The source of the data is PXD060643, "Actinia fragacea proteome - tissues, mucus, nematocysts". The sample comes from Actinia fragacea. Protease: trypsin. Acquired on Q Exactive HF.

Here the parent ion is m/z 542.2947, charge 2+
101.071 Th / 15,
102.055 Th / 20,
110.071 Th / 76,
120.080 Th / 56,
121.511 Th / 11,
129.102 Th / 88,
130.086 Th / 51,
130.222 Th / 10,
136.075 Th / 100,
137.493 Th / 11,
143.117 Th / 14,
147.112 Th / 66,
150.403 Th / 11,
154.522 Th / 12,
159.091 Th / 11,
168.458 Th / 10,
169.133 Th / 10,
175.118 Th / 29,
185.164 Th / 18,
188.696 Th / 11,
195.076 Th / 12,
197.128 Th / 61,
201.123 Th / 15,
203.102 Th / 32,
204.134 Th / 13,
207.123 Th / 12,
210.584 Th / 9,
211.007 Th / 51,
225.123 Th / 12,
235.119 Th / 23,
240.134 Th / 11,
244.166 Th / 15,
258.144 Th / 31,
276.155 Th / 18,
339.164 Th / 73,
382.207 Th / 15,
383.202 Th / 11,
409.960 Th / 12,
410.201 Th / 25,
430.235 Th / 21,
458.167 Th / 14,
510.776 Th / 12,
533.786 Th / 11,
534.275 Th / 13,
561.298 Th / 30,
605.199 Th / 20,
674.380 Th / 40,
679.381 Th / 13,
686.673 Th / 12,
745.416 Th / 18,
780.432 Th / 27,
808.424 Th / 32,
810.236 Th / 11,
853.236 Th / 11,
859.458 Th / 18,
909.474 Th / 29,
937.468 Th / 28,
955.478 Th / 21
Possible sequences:
  (pyro)-QLNALREEK	99%
PTMs: cyclisation to pyroglutamate on the N-terminus
Intensity explained: 50%
Backbone bonds with an ion: 7 of 8
Protein: Major antigen-like (LOC116302485, A0A6P8ILG1)
Residues: 1481-1489
Precursor neutral mass: 1082.575 Da
Residues the ladder does not order: Q1-L2
Marked peaks: Q immonium 101.071, E immonium 102.055, y1-H2O 129.102, y1-NH3 130.086, y1 147.112, a2 197.128, b2 225.123, y2-H2O 258.144, y2 276.155, b3 339.164, a4 382.207, b4 410.201, y7++ 430.235, y4 561.298, y5 674.380, b6 679.381, y6 745.416, a7 780.432, b7 808.424, y7 859.458, a8 909.474, b8 937.468